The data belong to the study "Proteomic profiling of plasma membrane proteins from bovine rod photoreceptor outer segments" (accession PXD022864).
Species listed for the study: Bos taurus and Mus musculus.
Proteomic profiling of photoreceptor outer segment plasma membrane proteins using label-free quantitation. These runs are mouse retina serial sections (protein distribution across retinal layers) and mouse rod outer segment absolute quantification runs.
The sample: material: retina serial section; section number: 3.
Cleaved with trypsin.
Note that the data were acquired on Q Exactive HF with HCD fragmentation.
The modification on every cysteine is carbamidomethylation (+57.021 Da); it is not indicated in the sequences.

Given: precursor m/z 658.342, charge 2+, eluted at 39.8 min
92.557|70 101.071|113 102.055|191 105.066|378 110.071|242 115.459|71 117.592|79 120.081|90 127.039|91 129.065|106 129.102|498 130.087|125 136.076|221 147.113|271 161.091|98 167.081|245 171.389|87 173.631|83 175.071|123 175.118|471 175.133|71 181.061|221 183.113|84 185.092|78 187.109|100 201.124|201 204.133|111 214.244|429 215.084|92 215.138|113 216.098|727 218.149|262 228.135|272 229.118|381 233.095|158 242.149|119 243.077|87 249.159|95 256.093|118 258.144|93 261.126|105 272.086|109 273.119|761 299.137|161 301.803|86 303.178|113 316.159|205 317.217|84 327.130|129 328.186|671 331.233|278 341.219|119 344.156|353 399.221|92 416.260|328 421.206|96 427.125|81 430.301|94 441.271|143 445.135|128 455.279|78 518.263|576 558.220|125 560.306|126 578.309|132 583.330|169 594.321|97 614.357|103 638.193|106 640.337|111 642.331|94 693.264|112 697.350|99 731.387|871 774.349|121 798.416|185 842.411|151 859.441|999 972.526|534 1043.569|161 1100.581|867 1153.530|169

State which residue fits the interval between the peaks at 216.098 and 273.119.
Here the gap is 57.021, a match for glycine (G) with its residue mass of 57.021.

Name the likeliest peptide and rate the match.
{"SQGAIQGRPPYAA": 0.99}

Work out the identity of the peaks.
859.441 is y8; 731.387 is y7; 1100.581 is y11; 273.119 is b3; 216.098 is b2; 518.263 is y5; 972.526 is y9; 344.156 is b4; 136.076 is imm(Y); 316.159 is a4; 798.416 is b8; 1043.569 is y10; 842.411 is y8-NH3; 578.309 is b11^2; 327.130 is b4-NH3; 242.149 is internal-IQ; 256.093 is b3-NH3; 101.071 is imm(Q); 129.065 is internal-GA; 261.126 is internal-PY; 161.091 is y2; 421.206 is y4; 642.331 is b7

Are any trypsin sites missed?
No site was missed.

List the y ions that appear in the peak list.
y2, y4, y5, y7, y8, y9, y10 and y11.